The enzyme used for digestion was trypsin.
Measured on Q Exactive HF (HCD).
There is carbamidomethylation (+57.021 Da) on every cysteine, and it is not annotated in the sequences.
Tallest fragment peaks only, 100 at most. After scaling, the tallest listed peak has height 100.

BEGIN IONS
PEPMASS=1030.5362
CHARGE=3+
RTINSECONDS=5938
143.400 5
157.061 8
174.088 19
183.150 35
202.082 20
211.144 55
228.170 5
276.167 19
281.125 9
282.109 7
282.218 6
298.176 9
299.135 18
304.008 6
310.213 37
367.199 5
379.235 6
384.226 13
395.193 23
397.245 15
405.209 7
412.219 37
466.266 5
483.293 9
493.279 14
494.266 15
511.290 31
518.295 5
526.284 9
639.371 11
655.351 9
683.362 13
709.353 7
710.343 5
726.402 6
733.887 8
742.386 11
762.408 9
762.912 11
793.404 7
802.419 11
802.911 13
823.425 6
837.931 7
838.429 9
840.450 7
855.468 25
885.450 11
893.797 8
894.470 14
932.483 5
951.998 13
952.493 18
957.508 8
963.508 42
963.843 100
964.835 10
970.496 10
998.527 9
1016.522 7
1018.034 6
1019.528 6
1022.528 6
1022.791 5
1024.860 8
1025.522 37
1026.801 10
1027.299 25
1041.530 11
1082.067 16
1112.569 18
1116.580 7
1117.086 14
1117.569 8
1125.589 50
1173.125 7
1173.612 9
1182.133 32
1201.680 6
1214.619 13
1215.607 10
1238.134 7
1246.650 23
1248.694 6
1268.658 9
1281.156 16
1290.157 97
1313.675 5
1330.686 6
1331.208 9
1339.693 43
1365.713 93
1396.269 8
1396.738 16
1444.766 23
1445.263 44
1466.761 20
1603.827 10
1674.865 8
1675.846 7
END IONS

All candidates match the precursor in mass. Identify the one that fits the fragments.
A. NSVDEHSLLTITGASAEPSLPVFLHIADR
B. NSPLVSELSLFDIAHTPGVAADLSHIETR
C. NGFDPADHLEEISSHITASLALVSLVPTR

Option: B; peptide: NSPLVSELSLFDIAHTPGVAADLSHIETR. Ion matches (b and y): 2 for A, 33 for B and 1 for C.

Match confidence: almost certain, 99%
Interpreted peaks:
mz,ion
174.088,a2
183.150,internal-PL-CO
202.082,b2
211.144,internal-PL
276.167,y2
281.125,b3-H2O
282.109,b3-NH3
298.176,internal-SPL
299.135,b3
310.213,internal-PLV
384.226,a4
395.193,b4-NH3
397.245,internal-SPLV
405.209,y3
412.219,b4
483.293,a5
493.279,b5-H2O
494.266,b5-NH3
511.290,b5
518.295,y4
526.284,internal-PLVSE
639.371,internal-PLVSEL
655.351,y5
683.362,y13^2
709.353,b7-H2O
710.343,b7-NH3
733.887,y14^2
742.386,y6
793.404,y15-H2O^2
802.419,y15^2
823.425,b8-NH3
837.931,y16^2
838.429,y16^2 M+1
840.450,b8
855.468,y7
894.470,y17^2
951.998,y18^2
952.493,y8-H2O
963.508,y27^3
963.843,y27^3 M+1
970.496,y8
1016.522,b20-NH3^2
1024.860,p-NH3^3
1025.522,y19^2
1041.530,y9
1082.067,y20^2
1112.569,y10
1116.580,y21-H2O^2
1117.086,y21-H2O^2 M+1
1125.589,y21^2
1173.125,y22-H2O^2
1173.612,y22-NH3^2
1182.133,y22^2
1238.134,y23-NH3^2
1246.650,y23^2
1268.658,y12
1281.156,y24-H2O^2
1290.157,y24^2
1330.686,y25-H2O^2
1339.693,y25^2
1365.713,y13
1444.766,y27^2
1445.263,y27^2 M+1
1466.761,y14
1603.827,y15
1674.865,y16